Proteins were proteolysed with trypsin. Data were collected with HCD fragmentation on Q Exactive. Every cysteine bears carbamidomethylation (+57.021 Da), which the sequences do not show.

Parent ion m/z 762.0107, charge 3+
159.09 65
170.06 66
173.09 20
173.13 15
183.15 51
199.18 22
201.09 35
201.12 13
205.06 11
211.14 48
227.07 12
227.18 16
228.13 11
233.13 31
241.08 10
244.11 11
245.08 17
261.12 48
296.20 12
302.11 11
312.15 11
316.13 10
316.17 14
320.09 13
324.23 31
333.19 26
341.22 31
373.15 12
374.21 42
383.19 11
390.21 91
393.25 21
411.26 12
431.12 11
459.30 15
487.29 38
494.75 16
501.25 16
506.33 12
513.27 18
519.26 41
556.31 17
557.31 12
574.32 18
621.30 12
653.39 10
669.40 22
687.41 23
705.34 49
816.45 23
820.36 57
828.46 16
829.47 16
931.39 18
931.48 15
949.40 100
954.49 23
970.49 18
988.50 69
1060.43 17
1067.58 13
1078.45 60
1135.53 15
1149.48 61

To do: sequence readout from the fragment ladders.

With a charge of 3+, the precursor at m/z 762.0107 amounts to 2283.010 Da as a neutral molecule.

We read the y series from the C-terminus, starting from water plus a proton (19.018):
y2 333.19: +314.17 = a gap consistent with K + W
y3 390.21: +57.02 = G
y4 519.26: +129.05 = E
y5 705.34: +186.08 = W
y6 820.36: +115.02 = D
y7 949.40: +129.04 = E
y8 1078.45: +129.05 = E
y9 1149.48: +71.03 = A
Gap from the last y ion to MH+: 1134.54 = a gap that this step does not resolve

b fragments, read from the N-terminus, starting with one proton (1.007):
b2 261.12: +260.11 = a gap consistent with L/I + M(+15.99), or P + Y
b3 374.21: +113.09 = L/I
b4 487.29: +113.08 = L/I
b5 574.32: +87.03 = S
b6 687.41: +113.09 = L/I
b7 816.45: +129.04 = E
b8 931.48: +115.03 = D
b9 988.50: +57.02 = G
b10 1135.53: +147.03 = M(+15.99)

The steps fix {260.11}LLSLEDGM[Oxidation]AEEDWEG{314.17}, where a mass stands for residues that they leave open. Leu and Ile weigh the same, so both are written L.

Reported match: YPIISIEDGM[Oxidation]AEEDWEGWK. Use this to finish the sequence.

- YP: calculated 260.116, observed 260.11
- WK: calculated 314.174, observed 314.17
Peptide mass: 2283.004 Da (calculated).

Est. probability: 90%
Could also be: PYIISIEDGM[Oxidation]AEEDWEGWK	10%
What each peak is for the leading candidate:
immonium W	159.09
internal AE-CO	173.09
internal IS-CO	173.13
internal PI-CO	183.15
internal II-CO	199.18
internal AE	201.09
internal IS	201.12
internal GM[Oxidation]	205.06
internal PI	211.14
internal ED-H2O	227.07
internal II	227.18
a_2	233.13
internal GW	244.11
internal ED	245.08
b_2	261.12
internal DW	302.11
internal WE	316.13
y_2-NH3	316.17
internal DGM[Oxidation]	320.09
internal PII	324.23
y_2	333.19
internal WEG	373.15
b_3	374.21
y_3	390.21
internal PIIS	411.26
a_4	459.30
b_4	487.29
y_4-H2O	501.25
y_4	519.26
b_5-H2O	556.31
b_5	574.32
internal PIISIE	653.39
b_6-H2O	669.40
b_6	687.41
y_5	705.34
b_7	816.45
y_6	820.36
y_7-H2O	931.39
b_8	931.48
y_7	949.40
b_9-H2O	970.49
b_9	988.50
y_8-H2O	1060.43
y_8	1078.45
b_10	1135.53
y_9	1149.48